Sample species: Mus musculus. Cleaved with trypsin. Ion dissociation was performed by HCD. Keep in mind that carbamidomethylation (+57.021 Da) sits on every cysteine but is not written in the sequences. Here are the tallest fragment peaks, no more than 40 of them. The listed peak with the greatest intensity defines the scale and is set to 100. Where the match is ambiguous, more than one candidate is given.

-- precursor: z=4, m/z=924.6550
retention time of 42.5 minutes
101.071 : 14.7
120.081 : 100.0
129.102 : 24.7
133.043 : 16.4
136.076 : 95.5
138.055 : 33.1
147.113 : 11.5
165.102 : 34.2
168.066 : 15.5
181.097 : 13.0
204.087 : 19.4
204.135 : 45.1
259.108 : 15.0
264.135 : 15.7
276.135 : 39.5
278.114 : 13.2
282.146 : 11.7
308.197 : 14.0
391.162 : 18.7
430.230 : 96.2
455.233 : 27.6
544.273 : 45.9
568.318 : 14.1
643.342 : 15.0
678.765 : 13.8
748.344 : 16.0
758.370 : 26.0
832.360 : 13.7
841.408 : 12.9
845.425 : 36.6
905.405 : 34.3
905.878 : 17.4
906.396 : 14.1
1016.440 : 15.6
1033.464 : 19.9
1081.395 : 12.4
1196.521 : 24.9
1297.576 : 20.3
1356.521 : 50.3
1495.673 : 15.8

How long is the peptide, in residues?
It has 31 residues.

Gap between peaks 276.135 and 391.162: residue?
The gap is 115.027, which matches aspartate (D), residue mass 115.027.

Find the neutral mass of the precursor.
A neutral mass of 3694.591 Da follows from (m/z − 1.00728) × 4.

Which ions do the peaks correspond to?
147.113 -> y1; 204.135 -> y2; 430.230 -> y4; 544.273 -> y5; 643.342 -> y6; 758.370 -> y7; 905.405 -> y8; 1033.464 -> y9; 1196.521 -> y10; 1297.576 -> y11; 1495.673 -> y13; 748.344 -> y13^2; 276.135 -> b2; 391.162 -> b3; 1356.521 -> b11; 678.765 -> b11^2; 832.360 -> b14^2; 905.878 -> b15^2; 129.102 -> y1-H2O; 841.408 -> y8-CH4SO; 1016.440 -> y9-NH3; 259.108 -> b2-NH3; 278.114 -> int. YN; 308.197 -> int. PPL; 455.233 -> int. PPLM[Oxidation]; 568.318 -> int. PPLM[Oxidation]L; 101.071 -> imm(Q); 120.081 -> imm(F); 133.043 -> imm(C(cam)); 136.076 -> imm(Y)

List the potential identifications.
FQDEATCKDTCPPLM[Oxidation]LYNPTTYQM[Oxidation]DVNPEGK
Posterior probability: 99%